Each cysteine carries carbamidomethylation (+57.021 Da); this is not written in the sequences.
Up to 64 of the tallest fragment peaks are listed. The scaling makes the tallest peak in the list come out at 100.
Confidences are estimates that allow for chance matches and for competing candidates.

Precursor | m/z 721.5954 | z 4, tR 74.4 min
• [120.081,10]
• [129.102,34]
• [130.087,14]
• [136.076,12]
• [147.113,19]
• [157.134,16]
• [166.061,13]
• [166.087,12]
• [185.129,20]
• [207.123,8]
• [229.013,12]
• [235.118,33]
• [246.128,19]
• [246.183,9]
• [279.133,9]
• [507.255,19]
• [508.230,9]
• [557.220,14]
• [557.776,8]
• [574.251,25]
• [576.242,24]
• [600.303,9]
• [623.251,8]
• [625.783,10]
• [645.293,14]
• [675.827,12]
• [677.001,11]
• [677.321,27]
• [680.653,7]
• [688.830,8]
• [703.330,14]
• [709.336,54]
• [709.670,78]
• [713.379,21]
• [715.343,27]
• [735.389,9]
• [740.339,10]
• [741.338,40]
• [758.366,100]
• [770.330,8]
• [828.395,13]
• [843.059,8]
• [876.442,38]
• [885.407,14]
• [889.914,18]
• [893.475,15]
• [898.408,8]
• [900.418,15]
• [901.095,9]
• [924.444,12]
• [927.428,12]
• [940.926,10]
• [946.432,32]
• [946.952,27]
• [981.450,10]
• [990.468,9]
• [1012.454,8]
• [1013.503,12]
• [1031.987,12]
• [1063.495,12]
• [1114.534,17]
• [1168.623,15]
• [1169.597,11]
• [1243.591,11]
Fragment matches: {"120.081": "imm(F)", "129.102": "y1-18", "130.087": "y1-17", "136.076": "imm(Y)", "147.113": "y1", "157.134": "a2", "185.129": "b2", "207.123": "internal PH-28", "235.118": "internal PH", "246.183": "y2", "507.255": "y8^2+", "508.230": "internal PHLC", "557.776": "y9^2+", "600.303": "y5", "709.336": "y17^3+", "709.670": "y17^3+ M+1", "713.379": "y6", "741.338": "b7-17", "758.366": "b7", "770.330": "internal PHLCDF", "828.395": "y20^3+", "876.442": "y7", "885.407": "b15^2+", "889.914": "y14^2+", "900.418": "y22^3+", "927.428": "b16-17^2+", "946.432": "y15^2+", "1013.503": "y8", "1063.495": "y17^2+", "1114.534": "y9", "1243.591": "y10"}
First choice: LATDKNDPHLCDFIETHYLN(-17.03)EQVK
Estimated confidence: 50%
Also possible: LATDKNDPHLCDFIETHYLNEQ(-17.03)VK (25%)
The fragments leave the site open.
Neutral mass: 2882.352 Da

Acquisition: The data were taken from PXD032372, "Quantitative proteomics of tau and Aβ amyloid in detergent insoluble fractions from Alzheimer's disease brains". Material from Homo sapiens was analysed. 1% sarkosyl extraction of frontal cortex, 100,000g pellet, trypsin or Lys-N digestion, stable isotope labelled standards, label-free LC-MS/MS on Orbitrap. Conditions of this sample: material: frontal cortex; clinical group: Alzheimer's disease. Digestion: trypsin. Data were collected with HCD fragmentation on Orbitrap Eclipse.